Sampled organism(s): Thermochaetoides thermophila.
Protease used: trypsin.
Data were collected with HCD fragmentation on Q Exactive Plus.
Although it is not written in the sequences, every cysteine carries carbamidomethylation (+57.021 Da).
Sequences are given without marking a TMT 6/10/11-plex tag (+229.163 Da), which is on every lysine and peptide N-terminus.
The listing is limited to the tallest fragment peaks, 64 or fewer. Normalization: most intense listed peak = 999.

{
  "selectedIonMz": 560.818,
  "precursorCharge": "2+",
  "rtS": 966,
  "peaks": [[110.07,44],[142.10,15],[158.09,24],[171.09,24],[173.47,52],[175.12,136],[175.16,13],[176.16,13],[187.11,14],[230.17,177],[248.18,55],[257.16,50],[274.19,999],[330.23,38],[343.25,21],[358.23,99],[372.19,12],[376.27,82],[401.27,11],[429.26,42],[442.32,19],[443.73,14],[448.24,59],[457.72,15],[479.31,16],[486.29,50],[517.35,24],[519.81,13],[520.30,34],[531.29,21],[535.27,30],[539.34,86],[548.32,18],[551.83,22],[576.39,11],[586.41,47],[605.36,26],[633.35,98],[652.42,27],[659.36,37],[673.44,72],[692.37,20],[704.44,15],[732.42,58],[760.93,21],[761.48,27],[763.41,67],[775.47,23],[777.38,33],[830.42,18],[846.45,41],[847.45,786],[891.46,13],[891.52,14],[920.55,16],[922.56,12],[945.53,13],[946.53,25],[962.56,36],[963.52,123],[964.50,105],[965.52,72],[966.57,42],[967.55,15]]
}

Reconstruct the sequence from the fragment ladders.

With m/z 560.818 and charge 2+, the precursor has a neutral mass of 1119.621 Da.

Here is the y series, read from the C-terminus and starting from water plus a proton (19.018):
y1 175.12: +156.10 = R
y2 274.19: +99.07 = V
y ion 692.37: +418.18 = residues left unassigned
y ion 763.41: +71.04 = A
Subtracting the last y ion from MH+: 357.22 = Q with the terminal +229.16

b-ion series, N-terminus onward, starting at 1.007 (a proton):
b1 358.23: +357.22 = Q with the terminal +229.16
b2 429.26: +71.03 = A
b3 486.29: +57.03 = G
b4 633.35: +147.06 = F
b5 732.42: +99.07 = V
b6 847.45: +115.03 = D
(MH+ - H2O) less the final b ion: 255.17 = a gap consistent with R + V

Matched to QAGFVDVR, 1119.624 Da calc.

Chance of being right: 99%
Annotated peaks: y1-NH3 = 158.09 | y1 = 175.12 | whole tag = 230.17 | y2-NH3 = 257.16 | y2 = 274.19 | a1 = 330.23 | b1 = 358.23 | y3-NH3 = 372.19 | a2 = 401.27 | b2 = 429.26 | b3 = 486.29 | a4 = 605.36 | b4 = 633.35 | y6 = 692.37 | b5 = 732.42 | y7 = 763.41 | b6-NH3 = 830.42 | b6 = 847.45